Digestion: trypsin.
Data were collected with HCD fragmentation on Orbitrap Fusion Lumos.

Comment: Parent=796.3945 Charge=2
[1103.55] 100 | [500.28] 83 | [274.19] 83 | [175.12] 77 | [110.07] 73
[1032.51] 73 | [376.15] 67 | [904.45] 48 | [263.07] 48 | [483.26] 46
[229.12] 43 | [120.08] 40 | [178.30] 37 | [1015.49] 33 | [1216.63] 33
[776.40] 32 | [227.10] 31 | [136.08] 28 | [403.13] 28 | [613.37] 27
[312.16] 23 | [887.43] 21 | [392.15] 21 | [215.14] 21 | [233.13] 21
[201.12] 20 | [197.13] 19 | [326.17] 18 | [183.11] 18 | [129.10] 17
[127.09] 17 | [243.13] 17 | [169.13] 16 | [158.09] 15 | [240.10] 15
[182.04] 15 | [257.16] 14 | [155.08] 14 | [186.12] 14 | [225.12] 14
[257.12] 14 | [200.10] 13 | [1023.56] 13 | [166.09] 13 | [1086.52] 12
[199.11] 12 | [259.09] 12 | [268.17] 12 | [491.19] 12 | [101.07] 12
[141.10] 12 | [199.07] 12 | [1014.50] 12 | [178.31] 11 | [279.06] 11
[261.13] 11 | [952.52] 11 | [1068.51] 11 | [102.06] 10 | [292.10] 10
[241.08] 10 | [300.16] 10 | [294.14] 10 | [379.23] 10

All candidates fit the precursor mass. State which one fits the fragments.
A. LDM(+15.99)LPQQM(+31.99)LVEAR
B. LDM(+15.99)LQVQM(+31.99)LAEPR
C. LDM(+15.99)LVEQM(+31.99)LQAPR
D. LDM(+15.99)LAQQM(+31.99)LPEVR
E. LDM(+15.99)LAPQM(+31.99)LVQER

LDM(+15.99)LAQQM(+31.99)LPEVR, choice D. b and y ion matches: 5 for A, 5 for B, 5 for C, 11 for D and 6 for E.

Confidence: probable, 90%
Marked peaks:
1103.55 → y9
500.28 → y4
274.19 → y2
175.12 → y1
1032.51 → y8
376.15 → b3
904.45 → y7
263.07 → internal-DM(+15.99)
483.26 → y4-NH3
229.12 → b2
1015.49 → y8-NH3
1216.63 → y10
776.40 → y6
227.10 → internal-PE
613.37 → y5
312.16 → b3-CH4SO
887.43 → y7-NH3
233.13 → internal-M(+15.99)L-CO
201.12 → a2
326.17 → internal-PEV
158.09 → y1-NH3
257.16 → y2-NH3
257.12 → internal-QQ
200.10 → internal-AQ
1086.52 → y9-NH3
199.11 → internal-PE-CO
491.19 → internal-AQQM(+31.99)
101.07 → Imm-Q
1014.50 → y8-H2O
261.13 → internal-M(+15.99)L
102.06 → Imm-E
292.10 → internal-QM(+31.99)